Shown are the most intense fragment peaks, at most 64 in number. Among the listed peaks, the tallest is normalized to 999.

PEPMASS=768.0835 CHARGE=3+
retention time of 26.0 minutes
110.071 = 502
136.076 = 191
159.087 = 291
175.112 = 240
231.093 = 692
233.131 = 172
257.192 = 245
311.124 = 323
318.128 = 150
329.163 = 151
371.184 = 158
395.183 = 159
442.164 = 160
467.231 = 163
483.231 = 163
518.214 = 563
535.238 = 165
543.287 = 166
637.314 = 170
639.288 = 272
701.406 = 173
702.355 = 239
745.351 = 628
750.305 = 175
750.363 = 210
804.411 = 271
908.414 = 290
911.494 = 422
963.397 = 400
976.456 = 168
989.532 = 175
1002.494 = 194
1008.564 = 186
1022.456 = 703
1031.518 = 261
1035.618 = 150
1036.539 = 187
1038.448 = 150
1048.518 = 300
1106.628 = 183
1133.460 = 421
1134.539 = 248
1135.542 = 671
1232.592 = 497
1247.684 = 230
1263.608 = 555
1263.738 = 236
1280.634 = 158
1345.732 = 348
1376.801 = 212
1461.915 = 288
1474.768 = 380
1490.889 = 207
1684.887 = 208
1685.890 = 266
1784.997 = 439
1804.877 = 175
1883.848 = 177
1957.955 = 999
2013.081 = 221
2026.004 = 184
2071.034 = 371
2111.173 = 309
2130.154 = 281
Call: DGRTLSDYNIQKESTLHLVL
Match confidence: near certain, 99%
Could also be: nothing close
Chemical formula: C100H164N28O34; Bond coverage: 11 of 19; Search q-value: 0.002
Interpreted peaks: immonium H (110.071), immonium Y (136.076), int(EST) (318.128), b3+ (329.163), b5+ (543.287), b7+ (745.351), b14++ (804.411), b8+ (908.414), y8+ (911.494), b9+ (1022.456), b18++ (1036.539), b10+ (1135.542), b11+ (1263.608), y11-NH3+ (1263.738), y12-H2O+ (1376.801), b16-NH3+ (1804.877), y18+ (2130.154)

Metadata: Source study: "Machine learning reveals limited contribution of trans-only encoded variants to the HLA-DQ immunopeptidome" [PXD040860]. The sample comes from Homo sapiens. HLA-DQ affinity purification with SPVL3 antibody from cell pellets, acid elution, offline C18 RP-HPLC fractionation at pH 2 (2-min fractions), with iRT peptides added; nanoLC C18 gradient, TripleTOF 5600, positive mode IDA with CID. Conditions of this sample: run type: fraction series; strain: IHW09023; material: HLA-homozygous B lymphoblastoid cells; medium: RPMI with 15% fetal bovine serum and sodium pyruvate; extract: HLA-DQ-bound peptides (SPVL3 antibody affinity eluate); fraction: RP-HPLC fraction 23. The peptides were analyzed without enzymatic digestion. Analysis was carried out on TripleTOF 5600.